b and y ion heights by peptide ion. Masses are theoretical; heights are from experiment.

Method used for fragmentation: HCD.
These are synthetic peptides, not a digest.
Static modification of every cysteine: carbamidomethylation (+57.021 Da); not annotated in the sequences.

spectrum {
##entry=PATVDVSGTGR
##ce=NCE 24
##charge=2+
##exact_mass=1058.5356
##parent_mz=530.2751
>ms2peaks
891.45  100 [y9]
169.10  82 [b2]
691.34  82 [y7]
270.14  57 [b3]
477.24  50 [y5]
576.31  45 [y6]
790.41  41 [y8]
962.49  39 [y10]
175.12  32 [y1]
484.24  30 [b5]
369.21  27 [b4]
390.21  24 [y4]
583.31  14 [b6]
}

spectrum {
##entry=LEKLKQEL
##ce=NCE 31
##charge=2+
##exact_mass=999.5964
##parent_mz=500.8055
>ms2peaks
758.48  100 [y6]
243.13  88 [b2]
435.26  61 [b7^2]
379.74  55 [y6^2]
444.26  49 [y7^2]
630.38  43 [y5]
517.30  38 [y4]
887.52  35 [y7]
371.23  28 [b3]
132.10  23 [y1]
484.31  23 [b4]
740.47  20 [b6]
869.51  17 [b7]
389.20  11 [y3]
370.74  10 [b6^2]
612.41  7 [b5]
261.14  4 [y2]
}

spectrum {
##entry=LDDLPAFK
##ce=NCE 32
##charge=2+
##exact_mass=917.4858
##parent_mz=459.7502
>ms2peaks
462.27  100 [y4]
805.41  67 [y7]
690.38  43 [y6]
344.15  33 [b3]
294.18  28 [y2]
575.36  27 [y5]
229.12  23 [b2]
365.22  7 [y3]
147.11  7 [y1]
}

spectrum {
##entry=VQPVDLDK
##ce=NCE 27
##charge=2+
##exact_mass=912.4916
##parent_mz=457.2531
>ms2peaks
686.37  100 [y6]
228.13  30 [b2]
343.69  11 [y6^2]
490.25  7 [y4]
375.22  4 [y3]
589.32  2 [y5]
262.14  2 [y2]
147.11  1 [y1]
407.72  1 [y7^2]
814.43  1 [y7]
295.16  1 [y5^2]
}

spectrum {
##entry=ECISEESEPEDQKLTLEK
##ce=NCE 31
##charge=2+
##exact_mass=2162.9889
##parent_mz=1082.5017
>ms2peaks
1200.65  100 [y10]
290.08  54 [b2]
1416.72  34 [y12]
859.52  22 [y7]
490.29  21 [y4]
403.16  20 [b3]
1545.76  18 [y13]
389.24  17 [y3]
881.42  17 [y15^2]
1761.84  15 [y15]
603.37  15 [y5]
276.16  13 [y2]
1329.69  13 [y11]
490.20  11 [b4]
1674.81  10 [y14]
937.97  10 [y16^2]
731.47  9 [y6]
974.55  9 [y8]
619.24  9 [b5]
147.11  8 [y1]
748.28  5 [b6]
600.83  5 [y10^2]
1103.59  5 [y9]
964.36  4 [b8]
835.31  4 [b7]
1017.98  3 [y17^2]
}

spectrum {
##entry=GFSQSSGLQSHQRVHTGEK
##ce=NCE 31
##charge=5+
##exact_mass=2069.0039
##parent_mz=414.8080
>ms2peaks
589.80  100 [y10^2]
147.11  67 [y1]
653.83  50 [y11^2]
434.22  35 [y4]
546.29  31 [y9^2]
205.10  30 [b2]
333.18  29 [y3]
521.94  28 [y14^3]
492.93  25 [y13^3]
738.89  24 [y13^2]
571.28  22 [y5]
436.23  21 [y11^3]
393.54  18 [y10^3]
710.38  11 [y12^2]
473.92  9 [y12^3]
477.76  8 [y8^2]
782.40  8 [y14^2]
292.13  7 [b3]
276.16  4 [y2]
276.16  4 [y7^3]
}